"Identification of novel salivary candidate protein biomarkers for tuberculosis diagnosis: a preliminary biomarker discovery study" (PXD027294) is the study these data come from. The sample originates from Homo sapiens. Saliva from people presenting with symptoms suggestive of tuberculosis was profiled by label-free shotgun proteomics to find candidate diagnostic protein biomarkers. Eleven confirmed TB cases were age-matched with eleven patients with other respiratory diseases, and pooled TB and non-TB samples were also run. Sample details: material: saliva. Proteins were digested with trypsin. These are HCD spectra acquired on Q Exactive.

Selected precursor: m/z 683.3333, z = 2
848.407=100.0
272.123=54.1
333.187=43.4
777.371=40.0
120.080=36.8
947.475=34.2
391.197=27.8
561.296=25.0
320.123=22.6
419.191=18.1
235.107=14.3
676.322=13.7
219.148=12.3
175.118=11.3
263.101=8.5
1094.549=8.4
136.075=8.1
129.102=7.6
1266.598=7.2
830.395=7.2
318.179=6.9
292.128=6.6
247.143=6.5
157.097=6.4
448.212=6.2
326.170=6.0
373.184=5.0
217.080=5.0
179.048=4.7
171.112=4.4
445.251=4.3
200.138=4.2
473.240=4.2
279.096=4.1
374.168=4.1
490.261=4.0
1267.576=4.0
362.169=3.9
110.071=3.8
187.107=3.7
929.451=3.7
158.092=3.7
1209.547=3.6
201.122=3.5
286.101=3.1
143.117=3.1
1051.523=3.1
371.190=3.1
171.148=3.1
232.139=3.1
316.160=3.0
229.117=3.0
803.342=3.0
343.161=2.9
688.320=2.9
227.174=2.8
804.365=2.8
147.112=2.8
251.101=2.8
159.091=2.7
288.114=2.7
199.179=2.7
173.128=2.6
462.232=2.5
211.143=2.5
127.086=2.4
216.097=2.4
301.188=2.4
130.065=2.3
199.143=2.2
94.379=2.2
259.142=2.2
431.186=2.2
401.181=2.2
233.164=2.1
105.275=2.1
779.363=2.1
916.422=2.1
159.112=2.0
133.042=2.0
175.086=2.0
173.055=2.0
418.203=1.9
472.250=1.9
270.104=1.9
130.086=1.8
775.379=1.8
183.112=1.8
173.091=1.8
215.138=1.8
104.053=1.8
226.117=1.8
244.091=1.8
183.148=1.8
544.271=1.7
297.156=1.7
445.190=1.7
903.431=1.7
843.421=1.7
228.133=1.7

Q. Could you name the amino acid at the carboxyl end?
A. Arginine, written R.

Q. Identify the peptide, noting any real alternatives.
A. {"VGDFVATDLDTGR": "99%"}

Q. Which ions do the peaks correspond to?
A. 120.080 is Imm-F, 129.102 is a2, 143.117 is int(VA-CO), 157.097 is b2, 158.092 is y1-NH3, 171.112 is int(VA), 173.055 is int(GD), 173.091 is int(AT), 175.118 is y1, 201.122 is int(DL-CO), 217.080 is int(TD), 219.148 is int(FV-CO), 229.117 is int(DL), 232.139 is y2, 235.107 is int(DF-CO), 247.143 is int(FV), 263.101 is int(DF), 272.123 is b3, 316.160 is y3-NH3, 318.179 is int(FVA), 320.123 is int(GDF), 333.187 is y3, 362.169 is int(DFV), 391.197 is a4, 401.181 is b4-H2O, 419.191 is b4, 431.186 is y4-NH3, 445.190 is int(TDLD), 448.212 is y4, 544.271 is y5-NH3, 561.296 is y5, 676.322 is y6, 777.371 is y7, 830.395 is y8-H2O, 848.407 is y8, 947.475 is y9, 1094.549 is y10, 1266.598 is y12

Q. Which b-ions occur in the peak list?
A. b2, b3 and b4.

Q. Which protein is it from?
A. Desmoglein-1 (DSG1, Q02413), residues 404 to 416.